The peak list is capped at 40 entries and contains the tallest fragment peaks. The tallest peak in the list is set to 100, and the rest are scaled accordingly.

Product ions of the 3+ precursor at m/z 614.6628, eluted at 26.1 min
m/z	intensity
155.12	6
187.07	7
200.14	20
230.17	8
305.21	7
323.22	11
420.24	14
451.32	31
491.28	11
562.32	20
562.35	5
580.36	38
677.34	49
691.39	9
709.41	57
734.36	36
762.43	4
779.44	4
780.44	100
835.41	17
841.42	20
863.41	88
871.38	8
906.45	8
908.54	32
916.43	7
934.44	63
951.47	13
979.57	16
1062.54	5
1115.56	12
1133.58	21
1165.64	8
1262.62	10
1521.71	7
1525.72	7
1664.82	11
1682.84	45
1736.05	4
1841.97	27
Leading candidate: DAADGEAK[TMTpro]AEEK[TMTpro] (0.90)
Modifications: a TMTpro tag on K8 and a TMTpro tag on K12
Formula: C65[13C]14H130N16[15N]4O29
Monoisotopic mass: 1840.9664 Da
Share of listed intensity explained: 39%
Bond coverage: 5 of 11
Taxon: Rattus norvegicus
Measured neutral mass: 1840.967 Da
What each peak is:
187.07: b(2)
305.21: intact tag
451.32: y(1)
562.35: y(2)-H2O
580.36: y(2)
691.39: y(3)-H2O
709.41: y(3)
762.43: y(4)-H2O
780.44: y(4)
1062.54: b(8)
1115.56: b(9)-H2O
1133.58: b(9)
1262.62: b(10)
1841.97: prec

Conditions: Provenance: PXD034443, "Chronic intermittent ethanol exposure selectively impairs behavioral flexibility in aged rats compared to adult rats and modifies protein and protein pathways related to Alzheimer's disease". Sample from Rattus norvegicus. Sample details: material: hippocampus; time: aged (70 weeks old at start); tmt mix: ethanol gavage and water gavage rats; fraction: 5. Proteins were subjected to digestion with trypsin. Acquisition was done on Q Exactive HF.